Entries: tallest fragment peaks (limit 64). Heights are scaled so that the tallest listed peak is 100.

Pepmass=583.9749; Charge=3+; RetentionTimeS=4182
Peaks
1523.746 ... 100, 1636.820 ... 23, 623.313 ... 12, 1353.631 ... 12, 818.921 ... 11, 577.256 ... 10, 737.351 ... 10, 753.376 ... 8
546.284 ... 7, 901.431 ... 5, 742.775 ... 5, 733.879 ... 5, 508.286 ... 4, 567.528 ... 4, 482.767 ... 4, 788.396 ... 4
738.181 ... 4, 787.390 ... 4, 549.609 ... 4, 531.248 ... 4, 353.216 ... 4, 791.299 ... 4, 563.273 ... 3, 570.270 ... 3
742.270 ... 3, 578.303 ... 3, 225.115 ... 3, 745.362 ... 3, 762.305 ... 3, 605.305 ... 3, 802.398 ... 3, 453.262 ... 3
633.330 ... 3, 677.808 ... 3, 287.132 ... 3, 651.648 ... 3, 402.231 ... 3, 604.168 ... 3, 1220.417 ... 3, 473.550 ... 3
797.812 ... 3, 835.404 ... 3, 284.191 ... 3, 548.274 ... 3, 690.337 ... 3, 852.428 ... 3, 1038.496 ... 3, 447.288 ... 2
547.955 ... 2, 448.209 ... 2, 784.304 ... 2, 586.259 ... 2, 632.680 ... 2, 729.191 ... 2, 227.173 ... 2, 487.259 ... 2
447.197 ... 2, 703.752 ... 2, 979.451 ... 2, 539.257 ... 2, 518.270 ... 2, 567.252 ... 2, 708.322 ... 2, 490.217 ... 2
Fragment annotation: 227.173 (b2); 284.191 (b3); 287.132 (y2-NH3); 490.217 (y4); 563.273 (y10^2); 577.256 (y5); 578.303 (prec-NH3^3); 690.337 (y6); 733.879 (y13^2); 753.376 (y14-H2O^2); 787.390 (y7); 788.396 (b15^2); 818.921 (y15^2); 901.431 (y8); 1038.496 (y9); 1353.631 (y12); 1523.746 (y14); 1636.820 (y15)
Sequence: LIGLDLSHNPISDAER
Match confidence: secure, 99%
Alternatives: nothing close
PTMs: none
Theoretical neutral mass: 1748.9057 Da
Precursor mass error: -1.6 ppm
Bonds covered: 12 of 15
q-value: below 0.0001
Protein: Leucine Rich repeat-containing protein (SAMN05444388_101723, A0A1M5H6S5)
Species: Flavobacterium johnsoniae
Precursor neutral mass: 1748.903 Da
Residues the ladder does not order: D5-L6, D13-E15

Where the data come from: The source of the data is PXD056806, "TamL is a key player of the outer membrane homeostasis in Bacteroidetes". Sample species: Flavobacterium johnsoniae. Sample conditions: medium: CYE medium. Digestion of the proteins employed trypsin. Spectra were acquired on timsTOF Pro.